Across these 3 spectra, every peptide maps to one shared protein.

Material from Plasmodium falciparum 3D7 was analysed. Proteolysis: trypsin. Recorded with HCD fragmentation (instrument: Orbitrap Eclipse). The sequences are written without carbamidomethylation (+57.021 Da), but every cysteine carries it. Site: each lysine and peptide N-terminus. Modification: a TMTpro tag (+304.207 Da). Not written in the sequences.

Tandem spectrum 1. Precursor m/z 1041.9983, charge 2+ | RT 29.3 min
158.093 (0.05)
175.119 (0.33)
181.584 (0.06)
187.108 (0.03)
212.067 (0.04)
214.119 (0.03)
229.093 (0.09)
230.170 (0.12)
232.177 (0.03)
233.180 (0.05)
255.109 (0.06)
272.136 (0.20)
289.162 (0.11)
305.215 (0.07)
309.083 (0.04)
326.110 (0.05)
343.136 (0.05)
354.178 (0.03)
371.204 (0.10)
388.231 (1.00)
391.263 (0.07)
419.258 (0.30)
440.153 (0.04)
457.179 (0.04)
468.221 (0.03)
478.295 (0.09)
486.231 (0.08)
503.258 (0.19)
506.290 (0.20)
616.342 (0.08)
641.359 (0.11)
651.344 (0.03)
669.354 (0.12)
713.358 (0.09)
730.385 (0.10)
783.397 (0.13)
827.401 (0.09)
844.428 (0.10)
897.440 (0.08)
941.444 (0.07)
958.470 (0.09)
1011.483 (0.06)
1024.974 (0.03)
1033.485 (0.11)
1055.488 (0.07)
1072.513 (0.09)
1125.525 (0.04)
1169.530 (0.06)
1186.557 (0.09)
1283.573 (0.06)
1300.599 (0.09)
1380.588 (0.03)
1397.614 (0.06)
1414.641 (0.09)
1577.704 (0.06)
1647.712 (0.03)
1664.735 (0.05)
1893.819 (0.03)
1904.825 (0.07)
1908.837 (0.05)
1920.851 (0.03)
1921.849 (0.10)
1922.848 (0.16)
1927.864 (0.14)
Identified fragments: y(1)-NH3 = 158.093, y(1) = 175.119, int VN = 214.119, int NN = 229.093, y(2)-NH3 = 272.136, y(2) = 289.162, cleaved tag = 305.215, int NNN = 343.136, y(3)-NH3 = 371.204, y(3) = 388.231, a(1) = 391.263, b(1) = 419.258, int NNNN = 457.179, a(2) = 478.295, y(4)-NH3 = 486.231, y(4) = 503.258, b(2) = 506.290, y(5) = 616.342, a(3) = 641.359, b(3)-H2O = 651.344, b(3) = 669.354, y(6)-NH3 = 713.358, y(6) = 730.385, b(4) = 783.397, y(7)-NH3 = 827.401, y(7) = 844.428, b(5) = 897.440, y(8)-NH3 = 941.444, y(8) = 958.470, b(6) = 1011.483, precursor-NH3 2+ = 1033.485, y(9)-NH3 = 1055.488, y(9) = 1072.513, b(7) = 1125.525, y(10)-NH3 = 1169.530, y(10) = 1186.557, y(11)-NH3 = 1283.573, y(11) = 1300.599, y(12)-NH3 = 1397.614, y(12) = 1414.641, y(13) = 1577.704, y(14)-NH3 = 1647.712, y(14) = 1664.735
Peptide candidates: {"NSYNNNNNNNIDVNR": "99%"}

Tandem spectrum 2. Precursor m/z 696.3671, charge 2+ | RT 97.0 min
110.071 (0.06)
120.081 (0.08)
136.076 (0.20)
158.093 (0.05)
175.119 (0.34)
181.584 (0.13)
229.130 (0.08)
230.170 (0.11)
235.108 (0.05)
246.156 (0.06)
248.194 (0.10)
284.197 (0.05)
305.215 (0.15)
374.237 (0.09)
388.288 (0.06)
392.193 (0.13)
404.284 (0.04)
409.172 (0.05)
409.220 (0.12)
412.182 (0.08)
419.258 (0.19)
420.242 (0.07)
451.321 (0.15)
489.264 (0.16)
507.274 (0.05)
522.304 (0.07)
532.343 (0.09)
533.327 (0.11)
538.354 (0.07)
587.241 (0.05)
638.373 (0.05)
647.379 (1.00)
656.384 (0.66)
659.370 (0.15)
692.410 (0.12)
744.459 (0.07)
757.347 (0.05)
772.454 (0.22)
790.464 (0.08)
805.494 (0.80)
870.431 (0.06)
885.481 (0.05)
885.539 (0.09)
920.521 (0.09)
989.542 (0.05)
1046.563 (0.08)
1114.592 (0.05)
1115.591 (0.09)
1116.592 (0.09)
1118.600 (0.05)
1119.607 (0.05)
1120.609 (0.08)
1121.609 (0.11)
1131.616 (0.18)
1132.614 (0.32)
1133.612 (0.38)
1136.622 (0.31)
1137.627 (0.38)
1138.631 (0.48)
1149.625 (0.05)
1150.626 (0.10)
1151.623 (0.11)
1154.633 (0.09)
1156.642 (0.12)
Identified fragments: Imm-Y = 136.076, y(1)-NH3 = 158.093, y(1) = 175.119, y(2)-NH3 = 229.130, y(2) = 246.156, int LGL = 284.197, cleaved tag = 305.215, y(3)-NH3 = 392.193, y(3) = 409.220, b(2)-H3PO4 = 489.264, y(4) = 522.304, b(2) = 587.241, precursor-H3PO4 2+ = 647.379, b(4)-H3PO4 = 659.370, y(6) = 692.410, b(4) = 757.347, b(5)-H3PO4 = 772.454, y(7) = 805.494, b(5) = 870.431, b(6)-H3PO4 = 885.539, y(8) = 920.521
Peptide candidates: {"S[Phospho]DLGLIYAR": "99%"}

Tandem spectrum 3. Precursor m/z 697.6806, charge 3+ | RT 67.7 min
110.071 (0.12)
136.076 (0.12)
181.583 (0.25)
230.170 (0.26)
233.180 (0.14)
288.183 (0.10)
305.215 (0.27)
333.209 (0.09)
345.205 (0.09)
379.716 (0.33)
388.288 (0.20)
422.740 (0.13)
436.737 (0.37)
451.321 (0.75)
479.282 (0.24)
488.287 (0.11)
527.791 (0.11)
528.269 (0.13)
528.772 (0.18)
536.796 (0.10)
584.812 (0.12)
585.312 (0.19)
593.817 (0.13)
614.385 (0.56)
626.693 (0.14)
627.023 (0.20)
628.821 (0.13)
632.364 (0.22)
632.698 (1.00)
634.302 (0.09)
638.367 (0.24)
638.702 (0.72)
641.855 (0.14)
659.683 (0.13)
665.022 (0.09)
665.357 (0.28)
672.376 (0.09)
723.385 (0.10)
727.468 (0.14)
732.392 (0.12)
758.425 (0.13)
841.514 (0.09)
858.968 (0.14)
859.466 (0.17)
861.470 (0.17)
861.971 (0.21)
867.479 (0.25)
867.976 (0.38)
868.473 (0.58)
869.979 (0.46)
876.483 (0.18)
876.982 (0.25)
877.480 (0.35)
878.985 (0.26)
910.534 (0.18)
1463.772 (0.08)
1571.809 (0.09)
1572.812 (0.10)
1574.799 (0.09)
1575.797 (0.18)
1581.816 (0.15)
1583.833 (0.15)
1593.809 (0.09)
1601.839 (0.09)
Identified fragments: Imm-Y = 136.076, b(2) 2+ = 288.183, cleaved tag = 305.215, b(3) 2+ = 345.205, b(4)-H3PO4 2+ = 379.716, b(5)-H3PO4 2+ = 436.737, y(1) = 451.321, y(2) = 614.385, precursor-H3PO4 3+ = 665.022, b(3)-NH3 = 672.376, y(3) = 727.468, b(4)-H3PO4 = 758.425, y(4) = 841.514, y(5)-H3PO4 = 910.534, y(10)-H3PO4 = 1574.799
Peptide candidates: {"NRNS[Phospho]NIS[Phospho]NLYK": "99%"}

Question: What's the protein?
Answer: Protein CINCH (PF3D7_0407800, Q9U0K8).